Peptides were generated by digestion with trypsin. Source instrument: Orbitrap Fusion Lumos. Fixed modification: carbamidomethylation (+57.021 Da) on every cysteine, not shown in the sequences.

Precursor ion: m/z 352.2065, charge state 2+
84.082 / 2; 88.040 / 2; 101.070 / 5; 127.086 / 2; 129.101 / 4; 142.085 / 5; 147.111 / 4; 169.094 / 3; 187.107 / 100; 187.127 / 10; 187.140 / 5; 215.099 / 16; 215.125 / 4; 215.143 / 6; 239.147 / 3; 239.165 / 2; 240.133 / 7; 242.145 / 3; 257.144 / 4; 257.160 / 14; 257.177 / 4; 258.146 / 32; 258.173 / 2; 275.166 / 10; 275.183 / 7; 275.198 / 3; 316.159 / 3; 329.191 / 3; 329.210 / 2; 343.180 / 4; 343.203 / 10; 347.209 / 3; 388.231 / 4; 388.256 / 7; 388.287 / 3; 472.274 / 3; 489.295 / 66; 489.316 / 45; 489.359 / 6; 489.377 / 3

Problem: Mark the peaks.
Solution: a2+ 187.107; y5+ 489.295; b2+ 215.099; y4+ 388.256; y1-H2O+ 129.101; y1+ 147.111; int GAL 242.145; y5-NH3+ 472.274; a1+ 88.040

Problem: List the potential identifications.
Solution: DVTGALK
Match confidence: fairly confident, 95%
Also possible: none in contention

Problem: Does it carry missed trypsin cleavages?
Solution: Missed sites: 0.

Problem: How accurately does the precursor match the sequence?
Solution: m/z (calc) = 352.2029; error = +10.3 ppm.